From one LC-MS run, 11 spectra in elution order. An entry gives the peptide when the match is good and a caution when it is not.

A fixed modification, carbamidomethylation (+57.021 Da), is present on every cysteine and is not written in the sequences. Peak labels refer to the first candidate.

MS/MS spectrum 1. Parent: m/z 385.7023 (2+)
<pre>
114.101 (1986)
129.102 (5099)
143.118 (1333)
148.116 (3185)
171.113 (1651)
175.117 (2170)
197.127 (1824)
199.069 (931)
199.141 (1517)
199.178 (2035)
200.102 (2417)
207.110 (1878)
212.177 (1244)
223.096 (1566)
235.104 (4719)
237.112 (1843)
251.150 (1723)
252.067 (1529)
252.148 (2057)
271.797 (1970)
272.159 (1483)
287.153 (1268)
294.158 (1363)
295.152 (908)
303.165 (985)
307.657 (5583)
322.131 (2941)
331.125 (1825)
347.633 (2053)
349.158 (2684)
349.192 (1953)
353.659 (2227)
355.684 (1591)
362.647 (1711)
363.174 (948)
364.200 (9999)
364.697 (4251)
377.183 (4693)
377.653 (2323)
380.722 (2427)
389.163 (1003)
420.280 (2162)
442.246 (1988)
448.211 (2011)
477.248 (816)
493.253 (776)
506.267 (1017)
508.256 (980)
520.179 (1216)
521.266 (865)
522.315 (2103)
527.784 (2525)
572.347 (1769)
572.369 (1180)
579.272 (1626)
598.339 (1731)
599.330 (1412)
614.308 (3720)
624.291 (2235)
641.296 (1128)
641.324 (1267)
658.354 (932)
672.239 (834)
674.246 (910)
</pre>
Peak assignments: no assignments
Call: no confident match

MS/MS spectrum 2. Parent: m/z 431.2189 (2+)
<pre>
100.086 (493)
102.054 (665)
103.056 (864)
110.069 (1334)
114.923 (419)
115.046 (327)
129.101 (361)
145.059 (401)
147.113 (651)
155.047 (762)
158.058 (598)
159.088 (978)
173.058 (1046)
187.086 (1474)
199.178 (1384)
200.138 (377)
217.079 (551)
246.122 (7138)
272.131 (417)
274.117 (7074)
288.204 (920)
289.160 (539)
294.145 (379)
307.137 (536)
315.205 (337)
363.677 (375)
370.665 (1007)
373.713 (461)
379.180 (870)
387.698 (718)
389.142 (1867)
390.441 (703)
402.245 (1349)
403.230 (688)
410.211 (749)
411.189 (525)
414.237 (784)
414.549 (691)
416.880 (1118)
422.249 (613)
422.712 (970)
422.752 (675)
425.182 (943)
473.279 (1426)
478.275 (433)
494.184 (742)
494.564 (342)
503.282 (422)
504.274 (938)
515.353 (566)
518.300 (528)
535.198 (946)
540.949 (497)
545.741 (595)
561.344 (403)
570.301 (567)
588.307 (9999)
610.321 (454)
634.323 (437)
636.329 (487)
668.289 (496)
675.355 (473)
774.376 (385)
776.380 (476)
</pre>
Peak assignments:
289.160 y2
402.245 y3
473.279 y4
588.307 y5
774.376 y6
387.698 y6²⁺
274.117 b2
389.142 b3
272.131 y2-NH3
570.301 y5-H2O
379.180 y6-NH3²⁺
246.122 a2
159.088 imm W
Call: SWDAINR, probability 60%

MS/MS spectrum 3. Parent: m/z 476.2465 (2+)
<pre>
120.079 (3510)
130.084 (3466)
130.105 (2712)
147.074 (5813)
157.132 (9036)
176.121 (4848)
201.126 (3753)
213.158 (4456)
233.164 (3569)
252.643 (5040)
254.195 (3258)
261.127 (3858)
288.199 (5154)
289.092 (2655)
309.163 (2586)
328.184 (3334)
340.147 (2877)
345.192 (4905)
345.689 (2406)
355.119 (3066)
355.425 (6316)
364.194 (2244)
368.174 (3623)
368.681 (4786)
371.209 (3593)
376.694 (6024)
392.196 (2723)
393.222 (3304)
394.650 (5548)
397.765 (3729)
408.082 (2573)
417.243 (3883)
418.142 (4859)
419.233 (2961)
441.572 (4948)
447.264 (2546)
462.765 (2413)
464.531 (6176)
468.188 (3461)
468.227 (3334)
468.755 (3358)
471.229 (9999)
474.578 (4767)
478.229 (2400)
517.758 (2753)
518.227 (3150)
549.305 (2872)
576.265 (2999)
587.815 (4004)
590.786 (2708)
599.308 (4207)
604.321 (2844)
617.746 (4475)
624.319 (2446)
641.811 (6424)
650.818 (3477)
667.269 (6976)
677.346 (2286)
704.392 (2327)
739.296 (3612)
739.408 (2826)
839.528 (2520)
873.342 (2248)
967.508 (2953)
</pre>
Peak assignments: no assignments
Call: none found

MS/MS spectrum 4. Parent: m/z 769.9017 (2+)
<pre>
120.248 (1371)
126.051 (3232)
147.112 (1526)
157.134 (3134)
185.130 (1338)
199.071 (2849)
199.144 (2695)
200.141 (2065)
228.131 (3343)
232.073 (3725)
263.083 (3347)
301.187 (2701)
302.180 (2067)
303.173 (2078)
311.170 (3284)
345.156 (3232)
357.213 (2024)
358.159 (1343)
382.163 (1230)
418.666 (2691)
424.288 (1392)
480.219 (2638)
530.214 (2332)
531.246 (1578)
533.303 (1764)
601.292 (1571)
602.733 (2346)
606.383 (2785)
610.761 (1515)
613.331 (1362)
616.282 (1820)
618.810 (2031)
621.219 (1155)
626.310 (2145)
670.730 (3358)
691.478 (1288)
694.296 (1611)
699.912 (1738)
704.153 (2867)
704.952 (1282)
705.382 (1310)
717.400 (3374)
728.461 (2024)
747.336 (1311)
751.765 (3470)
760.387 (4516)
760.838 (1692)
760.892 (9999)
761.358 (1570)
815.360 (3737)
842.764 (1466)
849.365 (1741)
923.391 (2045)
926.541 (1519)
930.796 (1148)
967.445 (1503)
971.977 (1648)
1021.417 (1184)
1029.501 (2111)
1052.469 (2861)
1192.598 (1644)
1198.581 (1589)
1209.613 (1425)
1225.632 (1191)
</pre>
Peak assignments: no assignments
Call: no peptide assigned

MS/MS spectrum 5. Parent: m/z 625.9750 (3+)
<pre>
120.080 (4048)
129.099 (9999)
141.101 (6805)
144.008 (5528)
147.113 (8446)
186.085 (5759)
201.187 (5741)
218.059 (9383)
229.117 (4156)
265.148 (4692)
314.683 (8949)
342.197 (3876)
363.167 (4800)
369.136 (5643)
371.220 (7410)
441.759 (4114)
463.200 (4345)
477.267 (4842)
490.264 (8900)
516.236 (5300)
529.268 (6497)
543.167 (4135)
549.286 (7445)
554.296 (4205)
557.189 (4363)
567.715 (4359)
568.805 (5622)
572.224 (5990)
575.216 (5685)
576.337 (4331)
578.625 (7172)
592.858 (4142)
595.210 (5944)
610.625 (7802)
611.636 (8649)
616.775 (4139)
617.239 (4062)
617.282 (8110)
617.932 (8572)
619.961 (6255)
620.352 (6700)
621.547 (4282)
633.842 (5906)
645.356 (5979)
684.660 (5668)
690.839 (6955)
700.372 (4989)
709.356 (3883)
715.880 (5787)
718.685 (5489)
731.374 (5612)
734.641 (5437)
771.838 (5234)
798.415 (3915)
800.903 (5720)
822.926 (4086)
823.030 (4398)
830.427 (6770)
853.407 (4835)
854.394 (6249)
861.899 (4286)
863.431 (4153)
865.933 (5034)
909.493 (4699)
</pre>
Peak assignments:
147.113 y1
715.880 y12²⁺
218.059 b2
575.216 b5
619.961 prec-H2O³⁺
Call: CGDLEEELKNVTNNLK, probability 35%

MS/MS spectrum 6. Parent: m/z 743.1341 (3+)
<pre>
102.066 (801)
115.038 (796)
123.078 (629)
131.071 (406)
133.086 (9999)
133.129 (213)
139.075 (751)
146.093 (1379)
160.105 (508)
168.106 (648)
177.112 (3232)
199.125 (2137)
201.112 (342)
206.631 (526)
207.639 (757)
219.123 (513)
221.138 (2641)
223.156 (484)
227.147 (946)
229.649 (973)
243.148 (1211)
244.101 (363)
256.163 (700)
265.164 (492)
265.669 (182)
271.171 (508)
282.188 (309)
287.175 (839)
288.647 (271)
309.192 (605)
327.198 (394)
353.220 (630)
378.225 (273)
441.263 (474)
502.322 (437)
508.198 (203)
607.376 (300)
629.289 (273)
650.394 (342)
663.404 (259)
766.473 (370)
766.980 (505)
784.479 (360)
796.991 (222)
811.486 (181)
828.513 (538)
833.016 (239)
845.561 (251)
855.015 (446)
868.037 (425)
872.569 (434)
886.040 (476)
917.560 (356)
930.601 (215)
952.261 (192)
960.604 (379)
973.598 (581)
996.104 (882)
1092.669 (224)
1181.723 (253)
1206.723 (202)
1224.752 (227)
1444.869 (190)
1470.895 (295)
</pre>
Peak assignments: no assignments
Call: no reliable match

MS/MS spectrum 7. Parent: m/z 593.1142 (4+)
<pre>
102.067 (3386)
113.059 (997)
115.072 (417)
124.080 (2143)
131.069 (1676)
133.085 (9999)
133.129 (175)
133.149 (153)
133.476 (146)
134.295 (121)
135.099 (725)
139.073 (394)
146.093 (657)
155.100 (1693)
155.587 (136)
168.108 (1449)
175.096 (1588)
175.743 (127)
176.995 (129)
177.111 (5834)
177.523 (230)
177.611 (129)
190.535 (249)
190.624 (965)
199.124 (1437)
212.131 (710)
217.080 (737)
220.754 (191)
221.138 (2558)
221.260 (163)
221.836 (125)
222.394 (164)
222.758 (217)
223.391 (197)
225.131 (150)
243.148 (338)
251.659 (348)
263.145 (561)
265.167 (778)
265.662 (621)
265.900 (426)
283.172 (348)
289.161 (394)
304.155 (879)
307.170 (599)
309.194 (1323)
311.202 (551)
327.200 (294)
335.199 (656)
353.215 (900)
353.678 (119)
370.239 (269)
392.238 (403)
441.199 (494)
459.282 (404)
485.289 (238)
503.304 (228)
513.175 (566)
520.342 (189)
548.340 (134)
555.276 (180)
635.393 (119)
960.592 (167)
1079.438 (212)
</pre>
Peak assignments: no assignments
Call: none found

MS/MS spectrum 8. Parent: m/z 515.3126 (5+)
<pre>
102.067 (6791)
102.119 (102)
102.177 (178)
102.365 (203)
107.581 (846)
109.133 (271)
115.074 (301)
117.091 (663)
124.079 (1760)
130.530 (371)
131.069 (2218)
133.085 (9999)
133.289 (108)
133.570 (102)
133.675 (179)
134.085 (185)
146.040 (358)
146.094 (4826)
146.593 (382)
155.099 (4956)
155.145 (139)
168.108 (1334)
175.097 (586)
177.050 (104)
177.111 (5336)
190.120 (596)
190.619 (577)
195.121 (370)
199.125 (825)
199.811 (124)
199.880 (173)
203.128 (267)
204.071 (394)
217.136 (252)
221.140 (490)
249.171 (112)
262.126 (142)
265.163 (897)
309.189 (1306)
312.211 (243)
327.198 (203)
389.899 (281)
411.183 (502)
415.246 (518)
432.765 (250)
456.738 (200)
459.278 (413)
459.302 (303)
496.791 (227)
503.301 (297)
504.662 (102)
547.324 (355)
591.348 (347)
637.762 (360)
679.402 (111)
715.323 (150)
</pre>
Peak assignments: no assignments
Call: unassigned

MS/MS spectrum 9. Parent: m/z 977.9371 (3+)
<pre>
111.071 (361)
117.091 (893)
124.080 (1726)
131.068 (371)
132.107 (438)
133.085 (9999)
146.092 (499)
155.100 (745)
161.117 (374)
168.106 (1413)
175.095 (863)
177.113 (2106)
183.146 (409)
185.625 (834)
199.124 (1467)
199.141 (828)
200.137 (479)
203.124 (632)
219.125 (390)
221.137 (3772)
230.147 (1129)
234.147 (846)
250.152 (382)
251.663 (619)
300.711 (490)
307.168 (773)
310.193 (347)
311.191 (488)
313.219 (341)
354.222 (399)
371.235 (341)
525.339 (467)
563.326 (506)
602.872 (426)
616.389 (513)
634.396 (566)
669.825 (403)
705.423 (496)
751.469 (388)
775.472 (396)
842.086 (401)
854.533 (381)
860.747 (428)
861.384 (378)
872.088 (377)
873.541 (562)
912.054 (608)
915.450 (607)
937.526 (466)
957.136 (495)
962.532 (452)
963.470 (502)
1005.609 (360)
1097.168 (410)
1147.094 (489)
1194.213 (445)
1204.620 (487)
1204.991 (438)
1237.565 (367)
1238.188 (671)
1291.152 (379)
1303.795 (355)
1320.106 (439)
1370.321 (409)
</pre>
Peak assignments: no assignments
Call: unknown

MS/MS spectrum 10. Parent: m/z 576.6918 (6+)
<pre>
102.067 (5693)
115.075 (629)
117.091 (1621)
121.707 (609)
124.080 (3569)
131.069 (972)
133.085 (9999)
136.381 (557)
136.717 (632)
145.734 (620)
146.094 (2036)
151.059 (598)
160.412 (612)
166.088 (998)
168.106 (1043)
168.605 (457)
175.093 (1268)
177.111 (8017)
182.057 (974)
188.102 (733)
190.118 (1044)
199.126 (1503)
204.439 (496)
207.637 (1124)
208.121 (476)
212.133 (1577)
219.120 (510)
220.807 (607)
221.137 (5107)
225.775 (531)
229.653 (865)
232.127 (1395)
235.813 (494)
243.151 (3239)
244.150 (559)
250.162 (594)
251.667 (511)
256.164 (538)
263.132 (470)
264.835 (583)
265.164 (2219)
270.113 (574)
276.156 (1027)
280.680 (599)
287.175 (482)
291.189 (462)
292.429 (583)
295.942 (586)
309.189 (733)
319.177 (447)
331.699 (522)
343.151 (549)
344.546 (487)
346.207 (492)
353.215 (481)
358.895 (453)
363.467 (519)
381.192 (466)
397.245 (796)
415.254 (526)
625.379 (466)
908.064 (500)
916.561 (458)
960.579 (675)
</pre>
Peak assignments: no assignments
Call: unknown

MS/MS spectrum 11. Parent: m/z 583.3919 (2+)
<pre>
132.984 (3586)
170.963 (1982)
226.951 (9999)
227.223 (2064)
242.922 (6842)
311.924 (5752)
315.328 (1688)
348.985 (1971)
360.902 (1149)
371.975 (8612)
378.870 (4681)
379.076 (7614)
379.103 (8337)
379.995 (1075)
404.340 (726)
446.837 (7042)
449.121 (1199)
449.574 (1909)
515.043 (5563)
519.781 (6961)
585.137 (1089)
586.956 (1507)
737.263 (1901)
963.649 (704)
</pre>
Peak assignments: no assignments
Call: unidentified

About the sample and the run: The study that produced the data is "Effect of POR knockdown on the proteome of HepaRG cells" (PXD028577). The sample was prepared from Homo sapiens. Proteomic effects of CRISPR/Cas9-mediated POR knockdown in the human hepatic cell line HepaRG were studied. Two independent POR knockdown lines were compared with a vector control line using label-free LC-MS/MS, with three biological replicates each. Conditions of this sample: strain: HepaRG; material: differentiated HepaRG cells. Peptides were generated by digestion with trypsin. Measurements were performed with 6550 iFunnel Q-TOF LC/MS as the instrument.